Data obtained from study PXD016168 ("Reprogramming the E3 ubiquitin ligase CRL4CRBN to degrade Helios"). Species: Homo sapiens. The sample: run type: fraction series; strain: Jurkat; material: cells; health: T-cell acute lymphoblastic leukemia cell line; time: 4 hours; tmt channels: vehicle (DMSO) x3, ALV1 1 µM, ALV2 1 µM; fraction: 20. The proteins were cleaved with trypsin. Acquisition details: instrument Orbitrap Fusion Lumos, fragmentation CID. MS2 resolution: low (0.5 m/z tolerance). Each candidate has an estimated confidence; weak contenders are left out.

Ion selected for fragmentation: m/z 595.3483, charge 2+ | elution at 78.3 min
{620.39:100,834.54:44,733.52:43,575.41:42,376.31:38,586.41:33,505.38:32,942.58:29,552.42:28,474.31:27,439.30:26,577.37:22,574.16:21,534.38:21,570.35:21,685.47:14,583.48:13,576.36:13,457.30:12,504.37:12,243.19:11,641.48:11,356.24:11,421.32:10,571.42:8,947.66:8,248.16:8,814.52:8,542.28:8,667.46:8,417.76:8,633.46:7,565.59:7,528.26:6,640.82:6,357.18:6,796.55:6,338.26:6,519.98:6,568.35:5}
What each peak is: 243.19 b_2+; 338.26 b_3-H2O+; 356.24 b_3+; 376.31 y_1+; 417.76 y_5++; 439.30 b_4-H2O+; 457.30 b_4+; 474.31 y_6++; 505.38 y_2+; 552.42 b_5-H2O+; 570.35 b_5+; 571.42 b_5+ M+1; 586.41 p-H2O++; 620.39 y_3+; 667.46 b_6-H2O+; 685.47 b_6+; 733.52 y_4+; 796.55 b_7-H2O+; 814.52 b_7+; 834.54 y_5+; 947.66 y_6+
Best match: ELLTLDEK[+229.1629] (prob. 99%)
Monoisotopic mass: 1188.6805 Da
Precursor error: +1.3 ppm
Bonds covered: 6 of 7
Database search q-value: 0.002
Protein match: Small ribosomal subunit protein uS4 (RPS9, P46781)
Protein positions: 59-66
Protein's organism: Homo sapiens
Neutral mass: 1188.682 Da
Order taken from the database: E1-L2